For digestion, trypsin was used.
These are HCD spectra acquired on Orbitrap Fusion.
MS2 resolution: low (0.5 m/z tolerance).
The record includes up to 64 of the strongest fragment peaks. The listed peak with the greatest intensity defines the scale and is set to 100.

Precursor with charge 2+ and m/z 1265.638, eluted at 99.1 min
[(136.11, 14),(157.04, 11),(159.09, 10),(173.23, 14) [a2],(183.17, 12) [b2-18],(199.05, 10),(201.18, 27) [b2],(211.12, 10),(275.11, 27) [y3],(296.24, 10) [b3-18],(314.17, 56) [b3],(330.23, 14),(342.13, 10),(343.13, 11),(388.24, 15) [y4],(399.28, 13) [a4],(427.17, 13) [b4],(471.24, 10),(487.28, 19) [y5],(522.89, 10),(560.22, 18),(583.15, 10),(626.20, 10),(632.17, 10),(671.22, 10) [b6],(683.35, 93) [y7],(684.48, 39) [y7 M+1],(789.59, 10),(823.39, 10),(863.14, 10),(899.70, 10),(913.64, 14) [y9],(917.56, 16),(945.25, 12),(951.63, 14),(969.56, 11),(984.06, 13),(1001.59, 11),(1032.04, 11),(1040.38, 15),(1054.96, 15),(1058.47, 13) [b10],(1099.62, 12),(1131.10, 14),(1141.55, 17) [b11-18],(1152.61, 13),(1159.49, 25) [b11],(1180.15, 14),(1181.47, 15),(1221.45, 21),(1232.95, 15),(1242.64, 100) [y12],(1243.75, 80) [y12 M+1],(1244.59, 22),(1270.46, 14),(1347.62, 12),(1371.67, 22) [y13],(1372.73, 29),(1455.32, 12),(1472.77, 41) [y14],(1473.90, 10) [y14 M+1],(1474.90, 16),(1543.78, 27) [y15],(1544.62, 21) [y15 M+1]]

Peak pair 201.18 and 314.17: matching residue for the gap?
It works out to 112.99, which fits leucine or isoleucine (L/I) (residue mass 113.08).

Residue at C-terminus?
K, that is, lysine.

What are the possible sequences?
SILIDESTQATEPECMVPVVLGAK (0.99)

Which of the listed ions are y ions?
y3, y4, y5, y7, y9, y12, y13, y14 and y15.

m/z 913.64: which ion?
The peak at m/z 913.64 belongs to y9, i.e. the last 9 residues (MVPVVLGAK), charge 1+.

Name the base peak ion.
The peak at m/z 1242.64 comes from y12, that is, the last 12 residues (PECMVPVVLGAK), charge 1+.

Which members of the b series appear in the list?
b2, b3, b4, b6, b10 and b11.